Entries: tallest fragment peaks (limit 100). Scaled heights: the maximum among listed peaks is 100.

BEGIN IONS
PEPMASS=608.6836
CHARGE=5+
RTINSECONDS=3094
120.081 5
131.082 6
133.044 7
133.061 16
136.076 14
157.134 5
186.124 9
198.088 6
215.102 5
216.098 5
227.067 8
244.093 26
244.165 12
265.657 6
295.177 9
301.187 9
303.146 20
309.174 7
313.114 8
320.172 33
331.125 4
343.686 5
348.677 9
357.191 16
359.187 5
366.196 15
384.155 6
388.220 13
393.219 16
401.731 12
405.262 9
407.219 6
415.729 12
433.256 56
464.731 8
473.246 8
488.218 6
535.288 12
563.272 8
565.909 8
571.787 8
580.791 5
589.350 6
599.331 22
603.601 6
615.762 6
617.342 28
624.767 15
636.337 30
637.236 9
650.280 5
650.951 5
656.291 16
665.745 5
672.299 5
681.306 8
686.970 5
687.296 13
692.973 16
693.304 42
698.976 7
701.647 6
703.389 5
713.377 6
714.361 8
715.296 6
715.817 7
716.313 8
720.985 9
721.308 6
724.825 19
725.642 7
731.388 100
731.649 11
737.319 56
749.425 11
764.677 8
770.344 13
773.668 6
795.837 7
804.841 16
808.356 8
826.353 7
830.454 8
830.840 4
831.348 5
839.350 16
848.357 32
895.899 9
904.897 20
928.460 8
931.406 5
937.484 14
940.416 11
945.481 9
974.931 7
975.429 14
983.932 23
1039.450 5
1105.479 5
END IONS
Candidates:
1. YRLPSNVDQSALSC(cam)SLSADGMLTFSGPK, carrying a calcium ion in place of two protons (+37.947 Da) at an undetermined site	fairly confident, 90%
From protein: Alpha-crystallin A chain (CRYAA, P02470) | Residues: 118-145 | Taxon: Bos taurus | Measured neutral mass: 3038.382 Da
Fragment annotation: 731.388 [b6+]; 433.256 [b3+]; 320.172 [b2+]; 848.357 [y16++]; 636.337 [y6+]; 617.342 [b5+]; 244.093 [internal DQ]; 983.932 [y19++]; 599.331 [b5-H2O+]; 303.146 [b2-NH3+]; 904.897 [y17++]; 724.825 [y14++]; 804.841 [y15++]; 839.350 [y16-H2O++]; 357.191 [b6-H2O++]; 366.196 [b6++]; 624.767 [y12++]; 975.429 [y19-NH3++]; 136.076 [Y immonium]; 937.484 [y9+]; 388.220 [y4+]; 244.165 [y2+]; 535.288 [y5+]; 415.729 [b7++]; 749.425 [y7+]; 940.416 [y18++]; 301.187 [y3+]; 945.481 [b8+]; 405.262 [a3+]; 895.899 [y17-H2O++]; 313.114 [internal DQS-H2O]; 830.454 [b7+]; 464.731 [b8-NH3++]; 571.787 [b10-H2O++]; 681.306 [y13++]; 716.313 [y14-NH3++]; 473.246 [b8++]; 928.460 [b8-NH3+]; 714.361 [b6-NH3+]; 974.931 [y19-H2O++]; 795.837 [y15-H2O++]; 715.817 [y14-H2O++]; 133.044 [C(cam) immonium]; 309.174 [b5++]; 713.377 [b6-H2O+]; 589.350 [a5+]; 265.657 [b4++]; 407.219 [b7-NH3++]; 198.088 [internal QS-H2O]; 615.762 [y12-H2O++]; 1105.479 [y21++]; 703.389 [a6+]; 931.406 [y18-H2O++]; 216.098 [internal QS]; 120.081 [F immonium]; 215.102 [internal VD]; 672.299 [y13-H2O++]; 580.791 [b10++]; 1039.450 [y20-NH3++]; 331.125 [internal DQS]

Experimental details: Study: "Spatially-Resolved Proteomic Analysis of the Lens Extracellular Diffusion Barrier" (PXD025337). The specimen is from Bos taurus. The study characterises proteins that may form the extracellular diffusion barrier in the bovine lens. Three regions of the lens cortex, defined by dye penetration, were isolated by laser capture microdissection. Soluble and insoluble protein fractions from each region were compared by quantitative proteomics. Sample conditions: material: lens cortex (laser capture microdissected). The enzyme used for digestion was trypsin. The measurements used Q Exactive Plus as the mass spectrometer and HCD for fragmentation.